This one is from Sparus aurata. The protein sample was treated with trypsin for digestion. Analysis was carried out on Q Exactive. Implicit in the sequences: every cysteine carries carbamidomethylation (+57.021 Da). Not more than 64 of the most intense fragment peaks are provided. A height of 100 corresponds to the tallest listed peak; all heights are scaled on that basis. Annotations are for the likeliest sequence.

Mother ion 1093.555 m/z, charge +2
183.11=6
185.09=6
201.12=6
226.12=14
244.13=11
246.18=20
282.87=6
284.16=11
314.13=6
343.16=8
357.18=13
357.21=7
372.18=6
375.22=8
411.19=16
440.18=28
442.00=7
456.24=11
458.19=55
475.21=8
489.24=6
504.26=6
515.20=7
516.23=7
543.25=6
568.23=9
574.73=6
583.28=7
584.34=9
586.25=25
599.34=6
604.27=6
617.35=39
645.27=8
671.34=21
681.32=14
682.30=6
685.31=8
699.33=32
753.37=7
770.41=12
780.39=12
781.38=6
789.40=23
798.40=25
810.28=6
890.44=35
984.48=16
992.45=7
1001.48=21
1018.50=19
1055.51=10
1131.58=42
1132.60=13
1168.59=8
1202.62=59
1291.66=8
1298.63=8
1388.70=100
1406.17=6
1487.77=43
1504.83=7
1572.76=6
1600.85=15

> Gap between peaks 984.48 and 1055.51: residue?
The distance between the peaks is 71.03, which fits the residue mass of alanine (A), 71.04.

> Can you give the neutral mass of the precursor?
2185.095 Da. Working: subtract the proton mass 1.00728 from the m/z, then multiply by 2.

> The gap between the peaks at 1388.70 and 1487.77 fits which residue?
The distance between the peaks is 99.07, which fits the residue mass of valine (V), 99.07.

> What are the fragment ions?
y2 +VK = 246.18; y3 +E = 375.22; y4 +E = 504.26; y5 +L = 617.35; y7 +GD = 789.40; y8 +T = 890.44; y9 +Q = 1018.50; y10 +L = 1131.58; y11 +A = 1202.62; y12 +W = 1388.70; y13 +V = 1487.77; y14 +L = 1600.85; b3 +(ac)-GDK = 343.16; b4 +D = 458.19; b5 +Q = 586.25; b6 +L = 699.33; b7 +V = 798.40; b8 +W = 984.48; b9 +A = 1055.51; b10 +L = 1168.59; y3-H2O = 357.21; y5-H2O = 599.34; y9-NH3 = 1001.48; b4-H2O = 440.18; b5-H2O = 568.23; b6-H2O = 681.32; b6-NH3 = 682.30; b7-H2O = 780.39; b7-NH3 = 781.38; a6 = 671.34; a7 = 770.41; internal-DK = 244.13; internal-DQL = 357.18; internal-LEE = 372.18; internal-DQLV = 456.24

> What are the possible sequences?
(ac)-GDKDQLVWALQTGDLEEVK
Probability: 95%
Next best: nothing close

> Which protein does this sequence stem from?
Myotrophin (MTPN, A0A671WRJ5), residues 2 to 20.

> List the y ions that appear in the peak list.
y2, y3, y4, y5, y7, y8, y9, y10, y11, y12, y13 and y14.

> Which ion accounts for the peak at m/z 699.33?
m/z: 699.33 | Ion: b6 | Description: the first 6 residues (GDKDQL), charge 1+